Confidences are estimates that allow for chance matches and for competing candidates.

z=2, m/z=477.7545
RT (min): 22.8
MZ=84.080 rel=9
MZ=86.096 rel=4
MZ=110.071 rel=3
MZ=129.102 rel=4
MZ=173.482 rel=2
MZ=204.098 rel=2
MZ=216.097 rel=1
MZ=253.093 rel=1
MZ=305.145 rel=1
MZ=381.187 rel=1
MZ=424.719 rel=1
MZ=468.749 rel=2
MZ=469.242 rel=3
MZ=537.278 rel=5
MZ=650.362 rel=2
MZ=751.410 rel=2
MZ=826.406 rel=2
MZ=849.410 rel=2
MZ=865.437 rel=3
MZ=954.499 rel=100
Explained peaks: 84.080 is immonium K-17, 86.096 is immonium L/I, 110.071 is immonium H, 204.098 is y(2), 305.145 is y(3), 424.719 is b(8)-17^2, 468.749 is p-18^2, 469.242 is p-17^2, 537.278 is b(5), 650.362 is b(6), 751.410 is b(7), 826.406 is y(8), 954.499 is p
Peptide: KGVDHLTNA, 0.99
Elemental formula: C40H67N13O14; Intensity explained: 90%; Bonds covered: 4 of 8; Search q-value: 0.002; Protein: Mitochondrial import receptor subunit TOM20 homolog (TOMM20, Q15388); Location: 88-96

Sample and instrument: Sample origin: Homo sapiens. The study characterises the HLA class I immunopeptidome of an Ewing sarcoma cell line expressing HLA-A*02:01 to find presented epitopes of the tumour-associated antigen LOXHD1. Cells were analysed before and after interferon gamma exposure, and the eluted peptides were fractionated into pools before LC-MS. Recorded for this sample: run type: fraction series; strain: SK-N-MC expressing HLA-A*02:01; material: cells; health: Ewing sarcoma; treatment: untreated; extract: HLA class I peptides (bb7.2 immunoprecipitation); fraction: 10. The peptides were measured without protease digestion. MS instrument: Orbitrap Fusion.